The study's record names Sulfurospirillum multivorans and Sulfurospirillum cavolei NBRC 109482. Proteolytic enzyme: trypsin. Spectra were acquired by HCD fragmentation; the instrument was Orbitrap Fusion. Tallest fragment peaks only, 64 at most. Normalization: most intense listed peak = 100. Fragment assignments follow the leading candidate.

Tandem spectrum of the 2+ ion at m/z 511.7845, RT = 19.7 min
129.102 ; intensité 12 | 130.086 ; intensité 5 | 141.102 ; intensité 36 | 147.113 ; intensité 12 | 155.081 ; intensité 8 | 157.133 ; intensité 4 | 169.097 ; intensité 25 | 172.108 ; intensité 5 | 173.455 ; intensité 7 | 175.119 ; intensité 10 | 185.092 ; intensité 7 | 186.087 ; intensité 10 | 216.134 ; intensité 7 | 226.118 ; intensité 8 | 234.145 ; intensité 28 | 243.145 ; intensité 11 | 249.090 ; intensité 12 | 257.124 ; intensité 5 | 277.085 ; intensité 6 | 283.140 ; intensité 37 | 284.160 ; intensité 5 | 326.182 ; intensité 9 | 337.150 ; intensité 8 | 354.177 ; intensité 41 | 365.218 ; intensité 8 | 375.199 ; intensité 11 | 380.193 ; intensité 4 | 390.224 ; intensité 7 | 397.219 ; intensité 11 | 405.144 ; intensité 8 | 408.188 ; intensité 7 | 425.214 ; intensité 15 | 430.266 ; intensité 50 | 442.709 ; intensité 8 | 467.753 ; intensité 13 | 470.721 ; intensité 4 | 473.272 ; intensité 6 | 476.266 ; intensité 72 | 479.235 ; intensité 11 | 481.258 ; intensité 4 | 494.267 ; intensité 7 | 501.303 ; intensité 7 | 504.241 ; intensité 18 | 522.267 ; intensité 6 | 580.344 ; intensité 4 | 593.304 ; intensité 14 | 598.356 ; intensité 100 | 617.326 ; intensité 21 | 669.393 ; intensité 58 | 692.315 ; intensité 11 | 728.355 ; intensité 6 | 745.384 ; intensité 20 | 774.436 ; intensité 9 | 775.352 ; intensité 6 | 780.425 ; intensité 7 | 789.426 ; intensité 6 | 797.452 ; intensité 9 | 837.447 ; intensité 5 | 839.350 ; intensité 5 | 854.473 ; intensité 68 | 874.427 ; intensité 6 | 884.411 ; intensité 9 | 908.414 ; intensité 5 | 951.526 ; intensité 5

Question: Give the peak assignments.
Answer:
129.102  y1-H2O
130.086  y1-NH3
141.102  a2
147.113  y1
155.081  internal-PG
169.097  b2
186.087  internal-GQ
216.134  y2-H2O
226.118  b3
234.145  y2
257.124  internal-GQA
283.140  internal-PGQ
284.160  internal-PVS
326.182  a4
337.150  b4-NH3
354.177  b4
365.218  internal-PAPV
390.224  y8-H2O++
397.219  a5
408.188  b5-NH3
425.214  b5
430.266  y4
467.753  y10-NH3++
476.266  y10++
501.303  y5
522.267  b6
580.344  y6-H2O
593.304  b7
598.356  y6
669.393  y7
780.425  y8-NH3
789.426  b9
797.452  y8
837.447  y9-NH3
854.473  y9
951.526  y10

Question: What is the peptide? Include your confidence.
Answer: APGQAPAPVSK 0.99
Probable co-eluting peptide: M(ox)EQLEAER (2+, m/z 511.23): y1 175.119, b2 277.085, y3 375.199, b3 405.144, y4 504.241, y5 617.326, y6 745.384, y7 874.427